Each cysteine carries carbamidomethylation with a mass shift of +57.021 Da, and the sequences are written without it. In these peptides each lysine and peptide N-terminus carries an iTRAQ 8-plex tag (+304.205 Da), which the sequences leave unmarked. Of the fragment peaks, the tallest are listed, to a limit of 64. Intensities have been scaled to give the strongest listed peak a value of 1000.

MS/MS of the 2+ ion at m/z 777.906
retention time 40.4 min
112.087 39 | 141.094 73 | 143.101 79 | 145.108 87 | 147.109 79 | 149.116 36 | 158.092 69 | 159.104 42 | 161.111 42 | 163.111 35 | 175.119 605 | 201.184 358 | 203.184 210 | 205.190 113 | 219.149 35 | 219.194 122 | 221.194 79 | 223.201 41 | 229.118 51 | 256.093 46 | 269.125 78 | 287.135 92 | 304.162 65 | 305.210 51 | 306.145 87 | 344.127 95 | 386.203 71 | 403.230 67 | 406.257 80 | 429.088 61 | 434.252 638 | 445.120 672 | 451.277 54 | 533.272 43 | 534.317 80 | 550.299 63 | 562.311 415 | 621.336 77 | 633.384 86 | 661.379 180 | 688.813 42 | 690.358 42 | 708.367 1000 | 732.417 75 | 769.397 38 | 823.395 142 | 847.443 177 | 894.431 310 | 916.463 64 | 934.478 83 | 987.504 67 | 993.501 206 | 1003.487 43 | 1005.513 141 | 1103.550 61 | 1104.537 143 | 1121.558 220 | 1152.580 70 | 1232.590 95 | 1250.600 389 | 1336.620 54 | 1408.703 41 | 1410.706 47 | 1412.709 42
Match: EQVAN(+0.98)SAFVER
Est. probability: 0.99
Mods: deamidation on N5 | Theoretical neutral mass: 1553.7992 Da | Explained intensity: 64% | Order taken from the database: none
Annotated peaks:
708.37,y(6)
434.25,b(1)
175.12,y(1)
562.31,b(2)
894.43,y(8)
1121.56,y(10)
993.50,y(9)
661.38,b(3)
847.44,b(5)
1104.54,y(10)-NH3
823.40,y(7)
1005.51,b(7)
287.14,y(2)-NH3
306.15,int SAF
633.38,a(3)
934.48,b(6)
406.26,a(1)
534.32,a(2)
621.34,y(5)
732.42,b(4)
386.20,y(3)-NH3
1152.58,b(8)
158.09,y(1)-NH3
403.23,y(3)
987.50,b(7)-H2O
304.16,y(2)
916.46,b(6)-H2O
550.30,y(4)
1103.55,y(10)-H2O
229.12,int VE
305.21,whole tag
533.27,y(4)-NH3
690.36,y(6)-H2O
112.09,imm R-NH3
769.40,precursor-NH3++

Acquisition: Source organism: Rattus rattus. The sample: material: INS-1E insulinoma cells; strain: INS-1E. Protease: trypsin. Instrument: LTQ Orbitrap Velos; fragmentation: HCD.